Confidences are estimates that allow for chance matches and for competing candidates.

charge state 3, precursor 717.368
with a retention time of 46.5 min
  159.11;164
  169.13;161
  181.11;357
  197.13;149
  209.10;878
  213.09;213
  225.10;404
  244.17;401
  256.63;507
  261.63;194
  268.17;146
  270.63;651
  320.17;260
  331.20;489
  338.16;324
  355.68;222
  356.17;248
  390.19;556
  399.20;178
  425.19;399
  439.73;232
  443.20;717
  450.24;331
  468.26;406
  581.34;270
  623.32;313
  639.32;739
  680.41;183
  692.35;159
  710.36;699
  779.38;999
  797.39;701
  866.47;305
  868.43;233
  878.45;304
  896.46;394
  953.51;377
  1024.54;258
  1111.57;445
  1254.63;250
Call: HAFSPVASVE[+14.0157]SASGEVLHSPK, fairly high, 90%
PTMs: methylation on E10
Monoisotopic mass: 2149.0804 Da
Intensity explained: 91%
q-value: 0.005
Neutral mass: 2149.082 Da
Order taken from the database: H1-A2, G14-E15, P20-K21
Annotated peaks: 779.38: b8-18, 209.10: b2, 639.32: b6, 443.20: b4, 797.39: b8, 710.36: b7, 270.63: b5^2, 390.19: b8-18^2, 331.20: y3, 1111.57: y11, 468.26: y4, 225.10: int. HS, 244.17: y2, 425.19: b4-18, 896.46: b9, 953.51: y9, 181.11: a2, 450.24: y4-18, 338.16: b3-18, 866.47: y8, 878.45: b9-18, 581.34: y5, 320.17: b6^2, 1024.54: y10, 1254.63: y12, 356.17: b3, 439.73: b9-18^2, 355.68: b7^2, 261.63: b5-18^2, 680.41: y6, 399.20: b8^2, 169.13: int. PV-28, 692.35: b7-18, 197.13: int. PV, 268.17: int. PVA

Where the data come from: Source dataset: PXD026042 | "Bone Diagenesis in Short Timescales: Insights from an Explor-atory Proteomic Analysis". The sample comes from Rattus rattus. Digested with trypsin. Instrument used: Q Exactive HF.